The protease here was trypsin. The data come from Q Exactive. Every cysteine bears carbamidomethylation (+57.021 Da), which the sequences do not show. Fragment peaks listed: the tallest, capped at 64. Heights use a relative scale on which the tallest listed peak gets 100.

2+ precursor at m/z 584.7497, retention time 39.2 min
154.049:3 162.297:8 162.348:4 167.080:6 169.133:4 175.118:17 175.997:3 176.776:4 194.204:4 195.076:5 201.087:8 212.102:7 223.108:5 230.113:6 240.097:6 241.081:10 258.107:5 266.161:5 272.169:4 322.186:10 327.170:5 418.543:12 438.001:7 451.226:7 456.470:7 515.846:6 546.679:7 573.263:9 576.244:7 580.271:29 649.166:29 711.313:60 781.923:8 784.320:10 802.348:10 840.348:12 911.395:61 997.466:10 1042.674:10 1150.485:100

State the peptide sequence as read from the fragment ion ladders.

A precursor at m/z 584.7497 with charge 2+ means a neutral mass of 1167.485 Da.

y series | from C-terminus | start H2O + H+ (19.018):
y1 175.118: +156.100 = R
y2 322.186: +147.068 = F
y3 451.226: +129.040 = E
y4 580.271: +129.045 = E
y5 711.313: +131.042 = M
y6 840.348: +129.035 = E
y7 911.395: +71.047 = A
Delta (MH+ - last y): 257.10 = a gap that fits A + W, or C(+57.02) + P, or E + Q (order open)

These steps get as far as <257.10>AEMEEFR, leaving the gaps open.

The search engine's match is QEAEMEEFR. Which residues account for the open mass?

QE accounts for the 257.10 gap (calc. 257.101).
The peptide's calculated mass is 1167.487 Da.

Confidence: 99%
Peak identities:
175.118 y1
201.087 internal EA
230.113 a2
240.097 b2-H2O
241.081 b2-NH3
258.107 b2
322.186 y2
451.226 y3
576.244 prec-NH3^2
580.271 y4
711.313 y5
840.348 y6
911.395 y7